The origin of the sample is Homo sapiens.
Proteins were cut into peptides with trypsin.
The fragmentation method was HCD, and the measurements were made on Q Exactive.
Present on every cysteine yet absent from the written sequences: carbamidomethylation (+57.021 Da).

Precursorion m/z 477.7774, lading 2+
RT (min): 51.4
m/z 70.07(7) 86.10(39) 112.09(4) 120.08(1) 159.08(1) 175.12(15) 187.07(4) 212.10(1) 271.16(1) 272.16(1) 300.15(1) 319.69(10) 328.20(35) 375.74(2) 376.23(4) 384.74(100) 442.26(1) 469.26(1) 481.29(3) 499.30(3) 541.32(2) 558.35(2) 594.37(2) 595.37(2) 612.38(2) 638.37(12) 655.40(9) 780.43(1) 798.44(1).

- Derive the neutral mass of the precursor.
  In daltons, 953.540, from (m/z − 1.00728) × 2.

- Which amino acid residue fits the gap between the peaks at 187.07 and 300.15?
  Between the peaks lies a gap of 113.08, matching leucine or isoleucine (L/I), for which the residue mass is 113.08.

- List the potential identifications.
  ADIPNLRR, firm, 99%

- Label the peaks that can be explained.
  imm(P) (70.07), imm(L/I) (86.10), imm(R-NH3) (112.09), a2 (159.08), y1 (175.12), b2 (187.07), internal-PN (212.10), y4-NH3++ (271.16), a3 (272.16), b3 (300.15), y5-NH3++ (319.69), y5++ (328.20), y6-NH3++ (376.23), y6++ (384.74), y7++ (442.26), precursor-NH3++ (469.26), internal-PNLR (481.29), y4-NH3 (541.32), y4 (558.35), y5-NH3 (638.37), y5 (655.40), b7 (780.43)

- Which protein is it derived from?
  Mimecan (OGN, P20774), residues 140 to 147.